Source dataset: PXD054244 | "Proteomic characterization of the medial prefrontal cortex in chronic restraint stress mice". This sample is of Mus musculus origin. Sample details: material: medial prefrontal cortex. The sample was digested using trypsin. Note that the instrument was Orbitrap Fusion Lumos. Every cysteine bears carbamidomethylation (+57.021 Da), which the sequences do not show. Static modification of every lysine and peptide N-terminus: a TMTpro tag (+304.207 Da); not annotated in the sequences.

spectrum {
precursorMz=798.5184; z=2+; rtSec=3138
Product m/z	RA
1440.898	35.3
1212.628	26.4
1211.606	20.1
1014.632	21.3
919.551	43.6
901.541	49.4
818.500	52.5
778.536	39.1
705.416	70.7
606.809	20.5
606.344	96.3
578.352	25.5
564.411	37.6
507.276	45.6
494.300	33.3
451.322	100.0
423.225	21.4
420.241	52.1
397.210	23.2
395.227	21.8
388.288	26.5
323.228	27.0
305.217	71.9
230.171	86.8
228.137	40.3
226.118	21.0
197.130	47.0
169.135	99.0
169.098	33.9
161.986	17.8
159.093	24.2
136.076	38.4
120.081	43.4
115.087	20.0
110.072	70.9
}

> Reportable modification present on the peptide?
Modifications to report: none.

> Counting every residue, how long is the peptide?
It has 9 residues.

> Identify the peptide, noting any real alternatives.
DSVVLTLLK
Confidence: confident

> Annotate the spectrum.
  451.322 y1
  564.411 y2
  778.536 y4
  420.241 b1
  507.276 b2
  606.344 b3
  705.416 b4
  818.500 b5
  919.551 b6
  901.541 b6-H2O
  1014.632 b7-H2O
  578.352 a3
  305.217 intact tag

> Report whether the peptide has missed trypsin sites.
None present.